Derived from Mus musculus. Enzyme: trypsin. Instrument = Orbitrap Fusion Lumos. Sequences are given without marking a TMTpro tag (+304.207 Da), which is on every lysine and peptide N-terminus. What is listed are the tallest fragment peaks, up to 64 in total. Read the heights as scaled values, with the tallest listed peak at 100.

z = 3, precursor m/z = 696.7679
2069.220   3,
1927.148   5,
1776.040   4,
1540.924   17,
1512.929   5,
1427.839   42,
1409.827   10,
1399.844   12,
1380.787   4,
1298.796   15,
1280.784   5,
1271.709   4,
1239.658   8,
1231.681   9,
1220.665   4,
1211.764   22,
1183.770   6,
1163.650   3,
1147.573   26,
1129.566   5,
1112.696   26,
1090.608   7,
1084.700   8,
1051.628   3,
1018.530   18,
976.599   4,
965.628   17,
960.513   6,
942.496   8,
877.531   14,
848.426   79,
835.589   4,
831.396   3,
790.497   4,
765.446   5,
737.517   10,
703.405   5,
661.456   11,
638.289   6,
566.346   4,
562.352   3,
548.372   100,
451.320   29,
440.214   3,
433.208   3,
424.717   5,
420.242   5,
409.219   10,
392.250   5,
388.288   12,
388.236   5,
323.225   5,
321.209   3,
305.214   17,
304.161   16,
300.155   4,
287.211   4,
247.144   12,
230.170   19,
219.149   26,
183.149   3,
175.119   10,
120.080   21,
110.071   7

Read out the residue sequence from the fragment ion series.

For the precursor at m/z 696.7679 in charge state 3+, the neutral mass is 2087.282 Da.

y ions in order from the C-terminus, measured from water plus a proton (19.018):
y1 451.320: +432.302 = K(+304.21)
y2 548.372: +97.052 = P
y3 661.456: +113.084 = L/I
y4 790.497: +129.041 = E
y5 877.531: +87.034 = S
y6 976.599: +99.068 = V
Subtract the last y ion from the whole peptide (MH+): 1111.69 = a gap, left open

b ladder, starting at 1.007 for a proton, read from the N-terminus:
b1 737.517: +736.510 = K(+304.21) with the terminal +304.21
b3 965.628: +228.111 = perhaps D + L/I, or E + V, or M + P (order unknown)
b4 1112.696: +147.068 = F
b5 1211.764: +99.068 = V
b6 1298.796: +87.032 = S
b7 1427.839: +129.043 = E
b8 1540.924: +113.085 = L/I
Last b ion to whole peptide (MH+, less water): 529.35 = perhaps K(+304.21) + P (order unknown)

The steps fix K(228.111 Da)FVSELPK, where a mass stands for residues that they leave open. Leu and Ile weigh the same, so both are written L.

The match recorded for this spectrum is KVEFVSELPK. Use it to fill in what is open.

The gap of 228.111 is VE, calculated 228.111.
The peptide's calculated mass is 2087.281 Da.

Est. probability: 99%
Ions assigned:
548.372: y2
1427.839: b7
451.320: y1
1112.696: b4
219.149: int(FV-CO)
1211.764: b5
120.080: F immonium
965.628: b3
1540.924: b8
305.214: whole tag
1298.796: b6
877.531: y5
1399.844: a7
247.144: int(FV)
661.456: y3
1409.827: b7-H2O
737.517: b1
1084.700: a4
1183.770: a5
1512.929: a8
1280.784: b6-H2O
790.497: y4
976.599: y6